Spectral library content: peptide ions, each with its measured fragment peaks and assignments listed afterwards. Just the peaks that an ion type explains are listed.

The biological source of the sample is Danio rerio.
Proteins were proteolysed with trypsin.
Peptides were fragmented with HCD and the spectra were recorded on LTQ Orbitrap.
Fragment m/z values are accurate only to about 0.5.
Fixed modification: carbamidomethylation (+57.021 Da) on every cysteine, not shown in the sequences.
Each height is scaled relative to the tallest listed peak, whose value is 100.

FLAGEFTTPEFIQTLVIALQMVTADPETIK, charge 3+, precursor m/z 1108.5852
147.1 [24.7] (y1)
233.2 [19.1] (a2)
260.2 [12.6] (y2)
261.1 [14.3] (b2)
371.1 [13.8] (b4-18)
490.3 [15.8] (y4)
518.2 [16.9] (b5)
587.3 [100.0] (y5)
588.4 [46.4] (y5 13C)
677.4 [18.7] (b12^2)
702.4 [41.8] (y6)
773.4 [41.7] (y7)
792.1 [55.9] (b14^2)
839.5 [60.1] (b15-18^2)
848.6 [27.1] (b15^2)
874.5 [39.5] (y8)
973.5 [39.8] (y9)
974.5 [27.9] (y9 13C)
1093.4 [14.2] (b10)
1104.5 [27.7] (y10)
1215.5 [16.2] (y11-17)
1225.6 [14.4] (b22^2)
1232.6 [17.4] (y11)
1240.7 [18.7] (b11)
1345.7 [28.5] (y12)
1417.7 [27.1] (b26^2)
Estimated confidence: 0.99